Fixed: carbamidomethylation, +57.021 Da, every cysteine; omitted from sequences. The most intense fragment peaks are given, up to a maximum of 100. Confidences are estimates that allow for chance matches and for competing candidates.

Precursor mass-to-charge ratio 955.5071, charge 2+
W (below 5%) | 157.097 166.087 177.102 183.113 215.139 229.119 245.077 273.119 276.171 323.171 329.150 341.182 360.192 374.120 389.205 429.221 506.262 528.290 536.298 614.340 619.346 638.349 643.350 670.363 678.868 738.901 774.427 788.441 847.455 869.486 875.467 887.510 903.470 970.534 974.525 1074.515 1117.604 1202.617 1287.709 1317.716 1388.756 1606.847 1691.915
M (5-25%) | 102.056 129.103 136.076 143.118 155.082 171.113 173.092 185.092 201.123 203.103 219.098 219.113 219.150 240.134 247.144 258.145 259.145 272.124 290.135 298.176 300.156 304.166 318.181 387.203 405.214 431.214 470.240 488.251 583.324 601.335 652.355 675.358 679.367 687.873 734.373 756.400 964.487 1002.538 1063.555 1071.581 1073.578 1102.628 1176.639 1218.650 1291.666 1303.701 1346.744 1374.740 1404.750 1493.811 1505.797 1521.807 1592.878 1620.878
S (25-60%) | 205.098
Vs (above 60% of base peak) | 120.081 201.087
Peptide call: FGVTTLDIVRSNAFVAEA
Posterior probability: 0.99
Next best: none close
Elemental formula: C86H136N22O27
Backbone bonds with an ion: 14 of 17
Observed mass: 1909.000 Da
Termini: one end was not made by the enzyme
Stretches of unproven order: F1-G2, S11-N12, E17-A18
Fragment annotation: {"y2-H2O+": 201.087, "immonium F": 120.081, "b2+": 205.098, "b13++": 687.873, "b3+": 304.166, "y12+": 1291.666, "internal VA": 171.113, "b13+": 1374.740, "b4-H2O+": 387.203, "y3+": 290.135, "b14+": 1521.807, "y2+": 219.098, "b4+": 405.214, "internal GV-CO": 129.103, "internal AFV": 318.181, "y9+": 964.487, "y10+": 1063.555, "internal FV": 247.144, "internal VT": 201.123, "y13+": 1404.750, "internal FV-CO": 219.150, "y11+": 1176.639, "y14+": 1505.797, "internal GVT": 258.145, "internal GVT-H2O": 240.134, "b5-H2O+": 488.251, "internal VAE": 300.156, "immonium E": 102.056, "internal TTLD": 431.214, "a15+": 1592.878, "internal TT-H2O": 185.092, "a13+": 1346.744, "a14+": 1493.811, "b12++": 652.355, "b15+": 1620.878, "b6-H2O+": 601.335, "internal TT": 203.103, "b10+": 1102.628, "internal VA-CO": 143.118, "y3-H2O+": 272.124, "internal AF": 219.113, "b7+": 734.373, "b13-NH3++": 679.367, "b12+": 1303.701, "y15+": 1606.847, "a2+": 177.102, "b5+": 506.262, "internal SNA": 273.119, "b13-H2O++": 678.868, "internal LD": 229.119, "internal RSNA": 429.221, "internal GV": 157.097, "b12-H2O++": 643.350, "a3+": 276.171, "b6+": 619.346, "b8+": 847.455, "internal VT-H2O": 183.113, "b16+": 1691.915, "internal TL": 215.139, "y4+": 389.205}

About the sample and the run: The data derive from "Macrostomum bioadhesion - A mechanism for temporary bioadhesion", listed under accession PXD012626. The origin of the sample is Macrostomum lignano. The digestion used Lys-N. Acquisition details: instrument Q Exactive, fragmentation HCD.